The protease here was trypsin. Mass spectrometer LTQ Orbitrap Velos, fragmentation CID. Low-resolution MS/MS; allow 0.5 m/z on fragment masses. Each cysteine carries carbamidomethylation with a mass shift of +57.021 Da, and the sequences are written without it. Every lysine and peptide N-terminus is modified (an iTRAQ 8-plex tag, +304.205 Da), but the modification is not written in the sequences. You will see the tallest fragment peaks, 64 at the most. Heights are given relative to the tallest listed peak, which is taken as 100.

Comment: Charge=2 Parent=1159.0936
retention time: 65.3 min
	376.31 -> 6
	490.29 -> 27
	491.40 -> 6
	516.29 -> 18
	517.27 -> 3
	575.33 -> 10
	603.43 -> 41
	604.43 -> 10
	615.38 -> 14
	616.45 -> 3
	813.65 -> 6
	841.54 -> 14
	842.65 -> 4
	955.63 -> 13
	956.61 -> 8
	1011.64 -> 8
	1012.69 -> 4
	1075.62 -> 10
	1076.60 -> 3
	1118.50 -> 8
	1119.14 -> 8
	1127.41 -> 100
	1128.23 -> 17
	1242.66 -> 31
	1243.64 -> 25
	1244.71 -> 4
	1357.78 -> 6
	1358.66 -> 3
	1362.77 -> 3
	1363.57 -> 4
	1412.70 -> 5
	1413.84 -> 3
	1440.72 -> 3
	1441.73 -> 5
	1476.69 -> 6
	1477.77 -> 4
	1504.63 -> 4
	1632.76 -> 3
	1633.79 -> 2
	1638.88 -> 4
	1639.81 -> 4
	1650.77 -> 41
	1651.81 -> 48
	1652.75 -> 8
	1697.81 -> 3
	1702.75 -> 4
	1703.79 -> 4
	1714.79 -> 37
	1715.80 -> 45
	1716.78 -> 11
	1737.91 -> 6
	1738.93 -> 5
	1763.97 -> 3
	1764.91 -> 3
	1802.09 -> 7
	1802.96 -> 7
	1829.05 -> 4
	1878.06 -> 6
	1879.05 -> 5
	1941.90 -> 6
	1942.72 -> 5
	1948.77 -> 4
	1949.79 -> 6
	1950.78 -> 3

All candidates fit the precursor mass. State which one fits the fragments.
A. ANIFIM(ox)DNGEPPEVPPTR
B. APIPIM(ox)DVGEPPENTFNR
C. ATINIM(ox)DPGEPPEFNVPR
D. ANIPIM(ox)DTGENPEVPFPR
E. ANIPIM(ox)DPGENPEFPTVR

D, sequence ANIPIM(ox)DTGENPEVPFPR.

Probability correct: 99%
Assigned peaks:
m/z 376.31: b1
m/z 490.29: b2
m/z 491.40: b2 M+1
m/z 516.29: y4
m/z 517.27: y4 M+1
m/z 575.33: a3
m/z 603.43: b3
m/z 604.43: b3 M+1
m/z 615.38: y5
m/z 616.45: y5 M+1
m/z 813.65: b5
m/z 841.54: y7
m/z 842.65: y7 M+1
m/z 955.63: y8
m/z 956.61: y8 M+1
m/z 1075.62: b7
m/z 1076.60: b7 M+1
m/z 1242.66: y11
m/z 1243.64: y11 M+1
m/z 1357.78: y12
m/z 1358.66: y12 M+1
m/z 1362.77: b10
m/z 1476.69: b11
m/z 1477.77: b11 M+1
m/z 1504.63: y13
m/z 1697.81: y15-NH3
m/z 1702.75: b13
m/z 1703.79: b13 M+1
m/z 1714.79: y15
m/z 1715.80: y15 M+1
m/z 1941.90: y17
m/z 1942.72: y17 M+1